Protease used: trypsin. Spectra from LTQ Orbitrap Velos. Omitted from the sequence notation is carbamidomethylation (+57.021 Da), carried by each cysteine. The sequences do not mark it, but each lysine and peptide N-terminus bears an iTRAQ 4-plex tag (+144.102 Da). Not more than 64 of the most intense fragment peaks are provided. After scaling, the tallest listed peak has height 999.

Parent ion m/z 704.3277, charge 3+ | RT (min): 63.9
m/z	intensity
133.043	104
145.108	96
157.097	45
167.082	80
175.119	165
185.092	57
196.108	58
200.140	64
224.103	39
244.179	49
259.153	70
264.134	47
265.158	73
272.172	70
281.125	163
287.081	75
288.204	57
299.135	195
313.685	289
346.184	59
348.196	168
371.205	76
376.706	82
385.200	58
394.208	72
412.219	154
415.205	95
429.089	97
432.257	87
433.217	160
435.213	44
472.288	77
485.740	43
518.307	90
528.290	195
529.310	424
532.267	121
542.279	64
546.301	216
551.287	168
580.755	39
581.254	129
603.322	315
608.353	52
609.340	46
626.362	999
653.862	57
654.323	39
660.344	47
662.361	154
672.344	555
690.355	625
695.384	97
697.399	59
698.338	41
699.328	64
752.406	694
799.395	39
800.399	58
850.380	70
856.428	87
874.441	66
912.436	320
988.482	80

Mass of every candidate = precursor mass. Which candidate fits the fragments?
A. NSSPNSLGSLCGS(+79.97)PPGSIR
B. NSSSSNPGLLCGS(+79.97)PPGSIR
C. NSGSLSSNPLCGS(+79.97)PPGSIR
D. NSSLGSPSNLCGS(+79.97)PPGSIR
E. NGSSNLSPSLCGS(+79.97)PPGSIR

Selected: D, NSSLGSPSNLCGS(+79.97)PPGSIR. The counts of b and y ions that match are 12 for A, 12 for B, 13 for C, 16 for D and 10 for E.

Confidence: 0.99
Fragment matches: y1 = 175.119, y2 = 288.204, y4 = 432.257, y5 = 529.310, y5(2+) = 265.158, y6 = 626.362, y6(2+) = 313.685, y8 = 850.380, b1 = 259.153, b2 = 346.184, b3 = 433.217, b4 = 546.301, b5 = 603.322, b6 = 690.355, b8 = 874.441, b9 = 988.482, y6-18 = 608.353, y6-17 = 609.340, y7-98 = 695.384, y7-98(2+) = 348.196, y8-98 = 752.406, y8-98(2+) = 376.706, y9-98 = 912.436, b3-18 = 415.205, b4-18 = 528.290, b6-18 = 672.344, b8-18 = 856.428, a4 = 518.307, a6 = 662.361, internal SP-28 = 157.097, internal SP-18 = 167.082, internal SP = 185.092, internal PSN-18 = 281.125, internal PSN = 299.135, internal PSNL = 412.219, immonium C(cam) = 133.043, cleaved tag = 145.108